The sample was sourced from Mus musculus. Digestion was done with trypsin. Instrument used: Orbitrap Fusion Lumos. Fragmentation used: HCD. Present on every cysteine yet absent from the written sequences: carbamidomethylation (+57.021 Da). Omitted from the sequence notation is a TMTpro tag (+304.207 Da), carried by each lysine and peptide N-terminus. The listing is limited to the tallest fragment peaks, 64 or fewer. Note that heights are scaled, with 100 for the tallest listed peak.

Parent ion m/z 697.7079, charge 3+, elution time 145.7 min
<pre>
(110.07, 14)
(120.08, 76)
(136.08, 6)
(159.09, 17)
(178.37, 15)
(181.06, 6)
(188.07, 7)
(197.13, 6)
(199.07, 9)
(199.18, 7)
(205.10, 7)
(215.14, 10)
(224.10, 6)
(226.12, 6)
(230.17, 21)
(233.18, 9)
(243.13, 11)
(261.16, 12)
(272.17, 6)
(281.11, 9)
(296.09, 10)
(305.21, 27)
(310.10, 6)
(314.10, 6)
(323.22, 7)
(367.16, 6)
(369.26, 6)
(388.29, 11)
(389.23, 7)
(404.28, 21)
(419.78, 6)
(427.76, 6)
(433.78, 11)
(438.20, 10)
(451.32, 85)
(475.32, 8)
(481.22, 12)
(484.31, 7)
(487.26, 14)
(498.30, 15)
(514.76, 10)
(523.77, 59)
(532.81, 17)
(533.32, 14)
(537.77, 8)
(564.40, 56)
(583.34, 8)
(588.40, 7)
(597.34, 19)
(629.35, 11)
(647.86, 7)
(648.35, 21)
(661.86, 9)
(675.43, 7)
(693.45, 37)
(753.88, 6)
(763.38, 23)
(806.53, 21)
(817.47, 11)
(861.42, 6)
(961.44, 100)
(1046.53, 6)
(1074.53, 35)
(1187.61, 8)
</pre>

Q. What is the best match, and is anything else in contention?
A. VEDDES(ph)LLLELK
Reliability: 99%
Alternatives: n/a

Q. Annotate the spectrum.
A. b6-H3PO4 961.44, y1 451.32, y2 564.40, y3 693.45, b7-H3PO4 1074.53, cleaved tag 305.21, b4 763.38, y4 806.53, b1 404.28, b3 648.35, b2 533.32, internal LE 243.13, internal LE-CO 215.14, b8-H3PO4 1187.61, y3-H2O 675.43